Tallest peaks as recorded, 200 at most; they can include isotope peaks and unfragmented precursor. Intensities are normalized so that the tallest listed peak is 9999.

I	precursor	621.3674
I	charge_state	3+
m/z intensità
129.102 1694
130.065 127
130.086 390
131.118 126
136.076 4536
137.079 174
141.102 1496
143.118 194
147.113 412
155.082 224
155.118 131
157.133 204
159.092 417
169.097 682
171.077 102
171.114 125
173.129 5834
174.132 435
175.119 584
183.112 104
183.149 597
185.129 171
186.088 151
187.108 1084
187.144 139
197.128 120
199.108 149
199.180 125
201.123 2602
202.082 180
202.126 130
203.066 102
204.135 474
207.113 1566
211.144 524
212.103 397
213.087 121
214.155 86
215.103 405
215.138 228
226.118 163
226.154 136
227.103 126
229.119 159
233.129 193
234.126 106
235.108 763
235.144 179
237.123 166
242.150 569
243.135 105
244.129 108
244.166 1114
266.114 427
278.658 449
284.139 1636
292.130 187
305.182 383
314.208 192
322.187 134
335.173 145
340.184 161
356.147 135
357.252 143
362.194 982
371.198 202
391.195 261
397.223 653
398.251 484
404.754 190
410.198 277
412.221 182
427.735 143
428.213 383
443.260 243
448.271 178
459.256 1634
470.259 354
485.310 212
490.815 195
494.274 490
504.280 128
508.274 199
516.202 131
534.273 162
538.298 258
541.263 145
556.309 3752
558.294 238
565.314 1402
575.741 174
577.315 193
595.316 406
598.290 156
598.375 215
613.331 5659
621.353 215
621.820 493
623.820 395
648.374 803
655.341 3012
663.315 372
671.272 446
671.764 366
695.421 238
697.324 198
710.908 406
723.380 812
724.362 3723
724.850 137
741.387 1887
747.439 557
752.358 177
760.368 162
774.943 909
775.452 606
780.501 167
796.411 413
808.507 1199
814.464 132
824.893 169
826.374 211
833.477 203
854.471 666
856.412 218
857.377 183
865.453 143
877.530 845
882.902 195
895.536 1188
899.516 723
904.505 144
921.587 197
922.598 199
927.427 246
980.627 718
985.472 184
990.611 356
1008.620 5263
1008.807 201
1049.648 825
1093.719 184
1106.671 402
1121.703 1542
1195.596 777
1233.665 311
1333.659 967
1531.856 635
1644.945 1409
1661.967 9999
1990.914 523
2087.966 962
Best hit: no reliable match

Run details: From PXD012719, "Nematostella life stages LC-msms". Taxon: Nematostella vectensis. The peptides result from digestion with trypsin. Source instrument: Q Exactive. Where isotope peaks gave a fragment's charge, it was converted to its singly charged m/z.